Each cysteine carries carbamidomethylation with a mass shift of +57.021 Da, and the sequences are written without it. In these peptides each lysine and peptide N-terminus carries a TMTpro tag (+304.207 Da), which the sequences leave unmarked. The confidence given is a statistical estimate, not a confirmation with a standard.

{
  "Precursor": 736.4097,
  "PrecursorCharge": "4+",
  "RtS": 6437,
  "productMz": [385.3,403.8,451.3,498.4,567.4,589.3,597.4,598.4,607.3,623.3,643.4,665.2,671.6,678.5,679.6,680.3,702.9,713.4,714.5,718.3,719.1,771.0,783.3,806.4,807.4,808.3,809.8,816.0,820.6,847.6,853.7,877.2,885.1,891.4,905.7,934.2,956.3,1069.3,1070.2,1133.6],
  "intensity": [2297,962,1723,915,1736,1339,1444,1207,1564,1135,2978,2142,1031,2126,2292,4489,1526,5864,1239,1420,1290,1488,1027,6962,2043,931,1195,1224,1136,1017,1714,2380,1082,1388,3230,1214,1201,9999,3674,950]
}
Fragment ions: [(385.3, "y3 +LPR"), (498.4, "y4 +L"), (597.4, "y5 +V"), (905.7, "y17^2"), (956.3, "y18^2 +T"), (1069.3, "y20^2 +PE"), (607.3, "b4"), (806.4, "b6 +AQ"), (589.3, "b4-18"), (807.4, "b6 isotope")]
Possible peptides:
1. TGGSAQPETPYSGPGLLIDSLVLLPR	highly likely, 90%
Theoretical neutral mass: 2941.6085 Da
Share of listed intensity explained: 37%
Protein's organism: Homo sapiens
Neutral mass: 2941.610 Da
Residues the ladder does not order: T1-S4, A5-Q6, P7-E8, P10-L21, L24-R26

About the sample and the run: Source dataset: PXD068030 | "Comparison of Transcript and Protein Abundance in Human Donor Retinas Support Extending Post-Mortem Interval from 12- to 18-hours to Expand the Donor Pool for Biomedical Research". Taxonomy: Homo sapiens. Conditions of this sample: material: retina (macular punch inferior to fovea); mixed in multiplex: post-mortem interval 12 h and 18 h, 7 donors; fraction: high pH fraction 30% acetonitrile. Peptides were generated by digestion with trypsin. Instrument: Orbitrap Eclipse, CID. MS2 resolution: low (0.5 m/z tolerance).